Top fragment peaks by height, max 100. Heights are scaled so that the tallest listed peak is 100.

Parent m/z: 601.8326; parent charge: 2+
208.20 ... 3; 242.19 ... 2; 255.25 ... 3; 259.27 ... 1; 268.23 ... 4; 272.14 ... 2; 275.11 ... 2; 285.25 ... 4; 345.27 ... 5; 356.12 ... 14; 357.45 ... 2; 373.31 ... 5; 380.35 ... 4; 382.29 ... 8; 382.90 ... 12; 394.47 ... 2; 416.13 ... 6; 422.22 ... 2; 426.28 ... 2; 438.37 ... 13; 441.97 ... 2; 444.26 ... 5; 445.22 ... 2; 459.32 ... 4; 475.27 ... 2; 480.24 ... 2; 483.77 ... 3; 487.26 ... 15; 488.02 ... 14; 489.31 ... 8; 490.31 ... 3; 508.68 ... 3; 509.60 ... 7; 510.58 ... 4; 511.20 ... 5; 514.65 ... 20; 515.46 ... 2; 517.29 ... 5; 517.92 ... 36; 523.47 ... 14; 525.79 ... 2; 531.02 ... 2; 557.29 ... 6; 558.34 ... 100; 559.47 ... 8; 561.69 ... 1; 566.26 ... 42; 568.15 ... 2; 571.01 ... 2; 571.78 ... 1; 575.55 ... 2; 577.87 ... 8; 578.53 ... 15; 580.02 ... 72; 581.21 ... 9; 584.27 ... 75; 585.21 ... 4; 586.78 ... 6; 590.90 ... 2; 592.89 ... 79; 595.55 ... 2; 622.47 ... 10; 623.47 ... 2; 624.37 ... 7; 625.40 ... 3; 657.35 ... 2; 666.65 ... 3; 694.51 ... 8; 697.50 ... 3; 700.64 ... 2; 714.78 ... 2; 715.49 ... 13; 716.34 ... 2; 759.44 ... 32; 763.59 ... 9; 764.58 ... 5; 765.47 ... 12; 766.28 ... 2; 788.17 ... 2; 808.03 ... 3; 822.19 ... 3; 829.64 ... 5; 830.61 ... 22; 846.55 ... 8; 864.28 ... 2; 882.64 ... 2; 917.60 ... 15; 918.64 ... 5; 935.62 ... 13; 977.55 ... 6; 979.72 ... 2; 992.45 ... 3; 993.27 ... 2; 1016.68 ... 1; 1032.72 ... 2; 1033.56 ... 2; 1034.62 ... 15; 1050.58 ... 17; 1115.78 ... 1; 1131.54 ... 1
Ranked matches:
* APGFAHLAGLDK[Label:13C(6)] [firm]
Modifications: a heavy SILAC label on K12 | Protein: NADH dehydrogenase [ubiquinone] iron-sulfur protein 2, mitochondrial (Ndufs2, Q91WD5) | Protein's organism: Mus musculus | Neutral mass: 1201.651 Da | Order not fixed by the main ion series: G9-L10
Annotation: 268.23 = y2 +DK[Label:13C(6)], 438.37 = y4 +GL, 622.47 = y6 +LA, 759.44 = y7 +H, 380.35 = y7^2+, 830.61 = y8 +A, 977.55 = y9 +F, 489.31 = y9^2+, 1034.62 = y10 +G, 517.92 = y10^2+, 566.26 = y11^2+ +P, 373.31 = b4, 444.26 = b5 +A, 694.51 = b7 +HL, 765.47 = b8 +A, 935.62 = b10 +GL, 1050.58 = b11 +D, 208.20 = b3-H2O, 917.60 = b10-H2O, 345.27 = a4, 592.89 = parent-H2O^2+, 445.22 = b5 isotope, 623.47 = y6 isotope, 766.28 = b8 isotope, 918.64 = b10-H2O isotope

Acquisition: Organism: Mus musculus. Sample conditions: strain: TtT/GF; material: cultured cells; silac mix: vehicle (light) and TGFβ (heavy); fraction: fraction 16. For digestion, trypsin was used. Acquisition instrument: LTQ Orbitrap. Fragment m/z values are accurate only to about 0.5.